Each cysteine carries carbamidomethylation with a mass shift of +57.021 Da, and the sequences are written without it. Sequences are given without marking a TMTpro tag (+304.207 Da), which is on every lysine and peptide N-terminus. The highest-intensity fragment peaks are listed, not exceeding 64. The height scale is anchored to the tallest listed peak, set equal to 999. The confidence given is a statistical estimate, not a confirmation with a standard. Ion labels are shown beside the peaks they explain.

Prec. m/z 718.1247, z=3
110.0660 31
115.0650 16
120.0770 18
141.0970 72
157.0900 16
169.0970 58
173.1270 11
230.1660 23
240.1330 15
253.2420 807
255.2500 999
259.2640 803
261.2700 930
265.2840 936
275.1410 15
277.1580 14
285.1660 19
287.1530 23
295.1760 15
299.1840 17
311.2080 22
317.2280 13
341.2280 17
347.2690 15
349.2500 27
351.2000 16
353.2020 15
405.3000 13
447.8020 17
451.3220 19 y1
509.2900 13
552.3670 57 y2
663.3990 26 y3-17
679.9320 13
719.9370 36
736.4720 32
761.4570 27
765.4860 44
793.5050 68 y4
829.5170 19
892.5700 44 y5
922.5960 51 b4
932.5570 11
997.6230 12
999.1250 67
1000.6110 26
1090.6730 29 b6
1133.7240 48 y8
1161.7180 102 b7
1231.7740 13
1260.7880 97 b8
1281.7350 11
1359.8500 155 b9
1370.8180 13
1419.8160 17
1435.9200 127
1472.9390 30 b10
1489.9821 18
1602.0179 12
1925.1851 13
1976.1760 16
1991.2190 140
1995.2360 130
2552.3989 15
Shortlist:
#1 GAGKPAAVVLQTK	0.90
Modified residues: only the fixed ones
Theoretical neutral mass: 2151.3561 Da
Error: -1.8 ppm
Bonds covered: 9 of 12
Observed mass: 2151.352 Da
Termini: one end was not made by the enzyme

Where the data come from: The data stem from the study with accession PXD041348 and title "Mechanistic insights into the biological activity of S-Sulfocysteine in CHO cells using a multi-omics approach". organism=Cricetulus griseus. Experimental condition: run type: fraction series; strain: CHO-K1 GS; material: cells; extract: tryptic peptides, high pH reversed-phase fraction; fraction: fraction 4. Enzymatic digestion was performed using trypsin. MS instrument: timsTOF Pro.